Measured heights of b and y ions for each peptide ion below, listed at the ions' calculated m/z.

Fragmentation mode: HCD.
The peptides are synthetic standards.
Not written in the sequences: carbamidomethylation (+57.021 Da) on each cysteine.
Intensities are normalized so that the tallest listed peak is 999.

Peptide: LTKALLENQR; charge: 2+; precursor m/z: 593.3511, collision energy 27
486.285: 999 = y8^2+
843.468: 788 = y7
772.431: 587 = y6
659.347: 510 = y5
536.809: 374 = y9^2+
546.263: 293 = y4
414.271: 252 = b4
971.563: 176 = y8
527.355: 171 = b5
417.220: 115 = y3
215.139: 110 = b2
343.234: 94 = b3
640.439: 86 = b6
175.119: 33 = y1
769.482: 33 = b7
303.178: 31 = y2
1072.611: 19 = y9
1011.583: 8 = b9
442.266: 7 = b8^2+

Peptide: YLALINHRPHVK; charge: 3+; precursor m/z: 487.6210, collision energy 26
592.854: 999 = y10^2+
649.396: 187 = y11^2+
277.155: 124 = b2
557.336: 110 = y9^2+
500.794: 65 = y8^2+
147.113: 32 = y1
444.252: 30 = y7^2+
348.192: 29 = b3
480.293: 11 = y4
887.496: 8 = y7
387.230: 7 = y6^2+
1000.580: 6 = y8
246.181: 6 = y2

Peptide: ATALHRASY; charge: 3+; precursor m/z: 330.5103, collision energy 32
633.310: 999 = y5
317.159: 486 = y5^2+
746.394: 419 = y6
173.092: 332 = b2
496.251: 299 = y4
182.081: 274 = y1
817.432: 105 = y7
373.701: 86 = y6^2+
409.219: 85 = y7^2+
269.113: 60 = y2

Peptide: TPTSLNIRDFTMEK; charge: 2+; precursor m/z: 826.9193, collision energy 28
776.395: 999 = y13^2+
147.113: 842 = y1
753.867: 779 = b13^2+
1377.683: 728 = b12
1454.731: 724 = y12
998.527: 699 = b9
655.312: 678 = y5
1506.726: 638 = b13
677.345: 539 = y11^2+
1153.567: 520 = y9
407.196: 434 = y3
276.155: 412 = y2
1246.643: 360 = b11
727.869: 350 = y12^2+
1266.651: 311 = y10
623.825: 307 = b11^2+

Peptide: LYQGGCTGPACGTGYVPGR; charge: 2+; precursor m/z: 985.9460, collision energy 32
329.193: 999 = y3
1191.557: 349 = y12
1566.679: 312 = y16
1134.536: 302 = y11
1292.605: 193 = y13
966.446: 177 = y9
806.416: 136 = y8
428.262: 132 = y4
175.119: 128 = y1
1509.657: 100 = y15
648.346: 95 = y6
232.140: 76 = y2
277.155: 62 = b2
1452.636: 61 = y14
749.394: 54 = y7
591.325: 42 = y5

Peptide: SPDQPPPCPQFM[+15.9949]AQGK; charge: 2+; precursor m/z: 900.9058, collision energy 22
687.321: 999 = y12^2+
428.178: 479 = b4
1373.634: 333 = y12
1276.581: 202 = y11
525.230: 183 = b5
751.350: 98 = y13^2+
922.445: 82 = y8
879.367: 71 = b8
1179.529: 46 = y10
204.134: 27 = y2
622.283: 24 = b6
332.193: 24 = y3
808.863: 23 = y14^2+
1104.478: 17 = b10
697.334: 17 = y6

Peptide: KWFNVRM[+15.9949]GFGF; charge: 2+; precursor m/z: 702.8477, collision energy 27
1090.514: 999 = y9
1276.593: 534 = y10
943.445: 407 = y8
315.182: 249 = b2
730.334: 244 = y6
620.308: 207 = b10^2+
166.086: 189 = y1
591.797: 184 = b9^2+
829.403: 115 = y7
462.250: 109 = b3
638.800: 105 = y10^2+
675.361: 89 = b5
223.108: 86 = y2
831.462: 54 = b6
518.263: 33 = b8^2+
1182.588: 31 = b9
574.233: 19 = y5
489.753: 16 = b7^2+

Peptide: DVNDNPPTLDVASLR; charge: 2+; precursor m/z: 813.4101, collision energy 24
1068.605: 999 = y10
534.806: 876 = y10^2+
971.552: 322 = y9
558.215: 226 = b5
660.367: 144 = y6
444.173: 131 = b4
1182.648: 112 = y11
215.103: 96 = b2
329.146: 95 = b3
446.272: 81 = y4
375.235: 73 = y3
545.341: 58 = y5
591.828: 57 = y11^2+
706.362: 55 = y13^2+
1297.675: 54 = y12
773.452: 51 = y7
655.268: 47 = b6
175.119: 40 = y1
874.499: 28 = y8
288.203: 27 = y2
486.280: 16 = y9^2+
966.453: 12 = b9
1411.718: 10 = y13
1251.585: 7 = b12
1180.548: 6 = b11
853.369: 6 = b8
649.341: 4 = y12^2+
1451.701: 3 = b14
1338.617: 2 = b13
1081.480: 1 = b10
752.321: 1 = b7

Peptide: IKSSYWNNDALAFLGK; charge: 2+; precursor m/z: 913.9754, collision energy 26
204.134: 999 = y2
317.218: 858 = y3
1062.558: 794 = y10
1248.637: 780 = y11
242.186: 684 = b2
464.287: 661 = y4
535.324: 522 = y5
857.433: 494 = y15^2+
579.314: 463 = b5
1585.765: 326 = y14
1411.700: 284 = y12
719.445: 244 = y7
648.408: 169 = y6
948.515: 155 = y9
1108.506: 142 = b9
1510.733: 135 = b13
1363.664: 133 = b12
765.393: 133 = b6
329.218: 126 = b3
1498.733: 122 = y13
879.436: 113 = b7
147.113: 104 = y1
834.472: 99 = y8
1292.627: 90 = b11

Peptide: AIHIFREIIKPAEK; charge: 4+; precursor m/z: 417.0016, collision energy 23
494.293: 999 = y12^3+
448.606: 161 = y11^3+
444.245: 144 = y4
222.626: 144 = y4^2+
490.787: 83 = b8^2+
147.113: 80 = y1
547.329: 76 = b9^2+
185.128: 75 = b2
410.912: 65 = y10^3+
434.245: 48 = b7^2+
322.187: 41 = b3
531.987: 32 = y13^3+
399.758: 31 = y7^2+
980.568: 27 = b8
672.406: 25 = y11^2+
615.864: 23 = y10^2+
611.377: 19 = b10^2+
276.155: 13 = y2

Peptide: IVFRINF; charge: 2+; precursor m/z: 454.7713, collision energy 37
696.383: 999 = y5
795.451: 497 = y6
549.314: 462 = y4
213.160: 104 = b2
516.329: 91 = b4
166.086: 71 = y1
280.129: 68 = y2
743.456: 39 = b6
393.213: 27 = y3
372.232: 26 = b6^2+
629.413: 8 = b5
258.668: 4 = b4^2+

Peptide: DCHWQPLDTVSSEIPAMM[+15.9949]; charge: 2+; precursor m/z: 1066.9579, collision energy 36
297.094: 999 = y2
465.184: 997 = y4
413.124: 826 = b3
727.262: 525 = b5
166.053: 434 = y1
599.203: 388 = b4
368.131: 219 = y3
937.398: 51 = b7
1052.425: 43 = b8
577.240: 43 = b9^2+
578.268: 33 = y5
824.314: 17 = b6